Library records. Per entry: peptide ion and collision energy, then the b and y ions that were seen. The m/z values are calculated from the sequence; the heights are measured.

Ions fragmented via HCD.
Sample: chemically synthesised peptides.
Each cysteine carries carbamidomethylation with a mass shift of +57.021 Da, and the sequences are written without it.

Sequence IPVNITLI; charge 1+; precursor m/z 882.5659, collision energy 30
[
    132.1019 0.02 y_1+
    211.1441 0.15 b_2+
    245.1860 0.03 y_2+
    310.2125 0.10 b_3+
    346.2336 0.03 y_3+
    424.2554 1.00 b_4+
    537.3395 0.33 b_5+
    638.3872 0.33 b_6+
    751.4713 0.14 b_7+
    769.4818 0.05 y_7+
]

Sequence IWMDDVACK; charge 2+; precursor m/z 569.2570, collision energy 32
[
    147.1128 0.08 y_1+
    300.1707 0.35 b_2+
    307.1435 0.35 y_2+
    378.1806 0.32 y_3+
    477.2490 0.15 y_4+
    512.7150 0.02 y_8++
    592.2759 0.15 y_5+
    707.3029 0.32 y_6+
    838.3433 1.00 y_7+
    1024.4226 0.31 y_8+
]

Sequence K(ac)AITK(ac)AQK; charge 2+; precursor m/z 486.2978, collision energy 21
[
    147.1128 0.30 y_1+
    242.1499 0.53 b_2+
    275.1714 0.05 y_2+
    346.2085 0.14 y_3+
    355.2340 0.37 b_3+
    456.2816 0.07 b_4+
    516.3140 0.10 y_4+
    617.3617 0.57 y_5+
    626.3872 0.04 b_5+
    697.4243 0.09 b_6+
    730.4457 1.00 y_6+
    801.4829 0.22 y_7+
    825.4829 0.04 b_7+
]

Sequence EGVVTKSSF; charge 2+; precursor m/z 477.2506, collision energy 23
[
    166.0863 0.22 y_1+
    187.0713 0.12 b_2+
    253.1183 0.09 y_2+
    286.1397 0.16 b_3+
    334.6843 0.17 y_6++
    340.1503 0.02 y_3+
    384.2185 0.06 y_7++
    385.2082 0.03 b_4+
    412.7292 0.01 y_8++
    468.2453 0.41 y_4+
    569.2930 1.00 y_5+
    668.3614 0.65 y_6+
    767.4298 0.06 y_7+
    788.4149 0.06 b_8+
    824.4512 0.03 y_8+
]

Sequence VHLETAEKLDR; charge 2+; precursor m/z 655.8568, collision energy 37
[
    175.1190 0.38 y_1+
    237.1346 1.00 b_2+
    290.1459 0.03 y_2+
    326.1767 0.01 b_6++
    350.2187 0.28 b_3+
    403.2299 0.03 y_3+
    416.7298 0.02 y_7++
    479.2613 0.03 b_4+
    481.2511 0.03 y_8++
    531.3250 0.14 y_4+
    537.7931 0.04 y_9++
    606.3226 0.23 y_10++
    660.3675 0.05 y_5+
    731.4046 0.13 y_6+
    832.4523 0.30 y_7+
    961.4949 0.56 y_8+
    1074.5790 0.86 y_9+
    1211.6378 0.01 y_10+
]

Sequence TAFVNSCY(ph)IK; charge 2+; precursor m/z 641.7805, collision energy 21
[
    147.1128 0.05 y_1+
    173.0921 0.23 b_2+
    260.1969 0.02 y_2+
    320.1605 0.39 b_3+
    419.2289 0.20 b_4+
    432.6697 0.01 y_6++
    482.2039 0.03 y_7++
    503.2265 0.03 y_3+
    533.2719 0.06 b_5+
    555.7381 1.00 y_8++
    591.2567 0.06 y_9++
    620.3038 0.02 b_6+
    663.2572 0.08 y_4+
    750.2892 0.22 y_5+
    864.3322 0.60 y_6+
    963.4006 0.37 y_7+
    1023.3641 0.01 b_8+
    1110.4690 0.28 y_8+
    1136.4482 0.03 b_9+
]

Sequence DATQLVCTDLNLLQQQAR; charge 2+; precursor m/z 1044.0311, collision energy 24
[
    175.1190 0.15 y_1+
    187.0713 0.06 b_2+
    246.1561 0.18 y_2+
    288.1190 0.08 b_3+
    374.2146 0.26 y_3+
    416.1776 0.28 b_4+
    502.2732 0.47 y_4+
    529.2617 0.80 b_5+
    628.3301 0.55 b_6+
    630.3318 0.66 y_5+
    730.3698 0.02 y_12++
    743.4158 0.43 y_6+
    779.9039 0.02 y_13++
    788.3607 0.11 b_7+
    836.4460 0.03 y_14++
    856.4999 0.21 y_7+
    889.4084 0.07 b_8+
    900.4753 0.06 y_15++
    950.9991 0.04 y_16++
    970.5428 0.35 y_8+
    1004.4354 0.09 b_9+
    1083.6270 0.18 y_9+
    1117.5194 0.09 b_10+
    1198.6538 0.24 y_10+
    1231.5624 0.06 b_11+
    1299.7015 0.31 y_11+
    1344.6464 0.17 b_12+
    1457.7305 0.07 b_13+
    1459.7322 1.00 y_12+
    1558.8007 0.42 y_13+
    1585.7891 0.02 b_14+
    1671.8846 0.12 y_14+
    1713.8477 0.02 b_15+
    1841.9062 0.01 b_16+
]

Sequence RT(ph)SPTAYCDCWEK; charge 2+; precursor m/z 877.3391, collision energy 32
[
    147.1128 0.72 y_1+
    276.1554 0.36 y_2+
    338.1224 1.00 b_2+
    462.2347 0.31 y_3+
    622.2654 0.80 y_4+
    694.2920 0.36 b_6+
    737.2923 0.31 y_5+
    857.3553 0.43 b_7+
    897.3229 0.28 y_6+
    1060.3862 0.36 y_7+
    1132.4128 0.60 b_9+
    1292.4436 0.26 b_10+
    1329.5238 0.40 y_10+
    1416.5559 0.45 y_11+
]

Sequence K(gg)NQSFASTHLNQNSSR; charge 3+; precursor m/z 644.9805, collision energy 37
[
    175.1190 0.11 y_1+
    262.1510 0.06 y_2+
    349.1830 0.08 y_3+
    357.1881 0.08 b_2+
    463.2259 0.17 y_4+
    478.2389 0.31 y_8++
    485.2467 0.06 b_3+
    528.7627 0.10 y_9++
    558.2651 0.01 b_9++
    572.2787 0.17 b_4+
    591.2845 0.24 y_5+
    607.7972 0.17 y_11++
    681.3315 0.15 y_12++
    705.3275 1.00 y_6+
    719.3471 0.02 b_5+
    724.8475 0.21 y_13++
    788.8768 0.05 y_14++
    790.3842 0.03 b_6+
    818.4115 0.81 y_7+
    845.8983 0.09 y_15++
    877.4163 0.02 b_7+
    955.4704 0.43 y_8+
    978.4639 0.03 b_8+
    1056.5181 0.22 y_9+
    1143.5502 0.31 y_10+
    1214.5873 0.22 y_11+
    1361.6556 0.08 y_12+
    1448.6876 0.06 y_13+
]

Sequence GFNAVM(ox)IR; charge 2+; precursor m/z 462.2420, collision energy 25
[
    175.1190 0.09 y_1+
    205.0972 0.34 b_2+
    267.6570 0.01 y_4++
    288.2030 0.10 y_2+
    303.1756 0.02 y_5++
    319.1401 0.24 b_3+
    360.1971 0.10 y_6++
    390.1772 0.11 b_4+
    433.7313 0.02 y_7++
    435.2384 0.43 y_3+
    489.2456 0.02 b_5+
    534.3068 0.72 y_4+
    605.3439 0.57 y_5+
    719.3868 1.00 y_6+
]